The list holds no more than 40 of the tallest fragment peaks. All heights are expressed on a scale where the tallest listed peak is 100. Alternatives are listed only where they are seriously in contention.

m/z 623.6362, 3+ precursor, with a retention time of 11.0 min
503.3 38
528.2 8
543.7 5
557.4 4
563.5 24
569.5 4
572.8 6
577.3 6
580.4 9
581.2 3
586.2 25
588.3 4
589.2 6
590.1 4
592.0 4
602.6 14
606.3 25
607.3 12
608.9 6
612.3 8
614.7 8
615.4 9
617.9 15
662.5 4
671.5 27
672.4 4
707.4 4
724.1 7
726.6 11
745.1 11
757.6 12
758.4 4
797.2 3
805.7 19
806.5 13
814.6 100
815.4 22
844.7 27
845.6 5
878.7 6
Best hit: IKNGDKKGSC[Carbamidomethyl]ERDAQY (confidence 99%)
Modified residues: carbamidomethylation on C10
Error: +1.1 ppm
Intensity explained: 47%
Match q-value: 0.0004
Assigned peaks: 671.5 y11 2+; 757.6 y13 2+ +GD; 814.6 y14 2+ +N; 586.2 y15 3+ +K; 528.2 b5; 745.1 b13 2+; 844.7 b15 2+ +AQ; 563.5 b15 3+; 617.9 precursor-H2O 3+

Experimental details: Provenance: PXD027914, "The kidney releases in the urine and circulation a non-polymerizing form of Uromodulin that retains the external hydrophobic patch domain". The biological material was derived from Homo sapiens. Experimental condition: method: Orbitrap Fusion Lumos, chymotrypsin digest, CID. The proteins had been digested by chymotrypsin. Which fragmentation method? CID. Fragment tolerance: 0.5 m/z.